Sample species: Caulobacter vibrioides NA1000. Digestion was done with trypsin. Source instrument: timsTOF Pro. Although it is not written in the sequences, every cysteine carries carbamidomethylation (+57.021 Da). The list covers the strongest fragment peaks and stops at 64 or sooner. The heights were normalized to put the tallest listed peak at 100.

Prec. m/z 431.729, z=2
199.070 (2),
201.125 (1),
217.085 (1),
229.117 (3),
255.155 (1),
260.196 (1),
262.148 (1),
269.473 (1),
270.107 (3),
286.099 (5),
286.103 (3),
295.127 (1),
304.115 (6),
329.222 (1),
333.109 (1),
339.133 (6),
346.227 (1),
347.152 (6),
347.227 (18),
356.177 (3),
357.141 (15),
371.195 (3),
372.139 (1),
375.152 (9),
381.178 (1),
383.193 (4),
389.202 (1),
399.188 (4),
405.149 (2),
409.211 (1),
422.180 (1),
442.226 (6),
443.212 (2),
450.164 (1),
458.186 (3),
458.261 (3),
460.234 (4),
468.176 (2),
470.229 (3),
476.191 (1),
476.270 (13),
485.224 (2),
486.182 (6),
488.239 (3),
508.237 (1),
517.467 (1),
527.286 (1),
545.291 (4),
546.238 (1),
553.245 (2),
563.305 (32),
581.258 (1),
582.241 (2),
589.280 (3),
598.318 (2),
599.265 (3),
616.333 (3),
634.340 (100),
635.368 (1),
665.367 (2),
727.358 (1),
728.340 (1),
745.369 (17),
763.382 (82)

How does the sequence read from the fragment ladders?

Precursor record: m/z 431.729 | charge 2+ | neutral mass 861.443 Da.

Series: y; read from: C-terminus; start: water plus a proton (19.018):
y2 260.196: +241.178 = possibly K + L/I
y3 347.227: +87.031 = S
y4 476.270: +129.043 = E
y5 563.305: +87.035 = S
y6 634.340: +71.035 = A
y7 763.382: +129.042 = E
From: last y ion; to: whole peptide (MH+); difference: 99.07 = V

From these steps alone: VEASES[241.178 Da].

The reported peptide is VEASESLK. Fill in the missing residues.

241.178 Da is LK, whose residues add up to 241.179.
Total: 861.444 Da calculated, 861.443 Da from the precursor.

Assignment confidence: 99%
Ion assignments:
| m/z | ion |
|---|---|
| 201.125 | a2 |
| 229.117 | b2 |
| 260.196 | y2 |
| 286.103 | int SES-18 |
| 304.115 | int SES |
| 329.222 | y3-18 |
| 347.227 | y3 |
| 375.152 | int ASES |
| 458.261 | y4-18 |
| 476.270 | y4 |
| 545.291 | y5-18 |
| 563.305 | y5 |
| 616.333 | y6-18 |
| 634.340 | y6 |
| 745.369 | y7-18 |
| 763.382 | y7 |